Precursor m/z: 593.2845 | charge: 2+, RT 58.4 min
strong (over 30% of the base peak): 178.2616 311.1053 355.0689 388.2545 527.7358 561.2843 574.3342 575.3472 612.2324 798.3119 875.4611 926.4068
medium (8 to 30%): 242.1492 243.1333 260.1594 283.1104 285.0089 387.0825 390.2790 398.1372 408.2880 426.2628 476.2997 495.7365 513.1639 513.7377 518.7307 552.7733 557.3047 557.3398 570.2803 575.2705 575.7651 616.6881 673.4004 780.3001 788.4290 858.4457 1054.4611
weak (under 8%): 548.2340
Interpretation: M[Oxidation]YSDVWKQL [very high]
Calculated mass: 1184.5536 Da | Error: +0.7 ppm | Share of listed intensity explained: 64% | Cleavages seen: 7 of 8 | From protein: RUN and FYVE domain-containing protein 1 (RUFY1, Q96T51)
Ion assignments:
y2-18 242.1492
y2-17 243.1333
y2 260.1594
a2 283.1104
b2 311.1053
y3 388.2545
b3 398.1372
b4 513.1639
b8-18^2 518.7307
b8^2 527.7358
b5-64 548.2340
y4-17 557.3047
parent-64^2 561.2843
y4 574.3342
b5 612.2324
y5 673.4004
b6-18 780.3001
y6 788.4290
b6 798.3119
y7 875.4611
b7 926.4068
b8 1054.4611

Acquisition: Sample species: Homo sapiens. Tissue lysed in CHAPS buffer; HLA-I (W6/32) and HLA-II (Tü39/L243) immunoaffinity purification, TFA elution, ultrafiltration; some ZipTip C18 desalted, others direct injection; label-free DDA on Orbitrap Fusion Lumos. Conditions of this sample: material: brain tumor tissue; clinical group: medulloblastoma; extract: HLA class I immunoprecipitation (W6/32). These peptides were analyzed without prior protease digestion. The measurements used Orbitrap Fusion Lumos as the mass spectrometer and CID for fragmentation.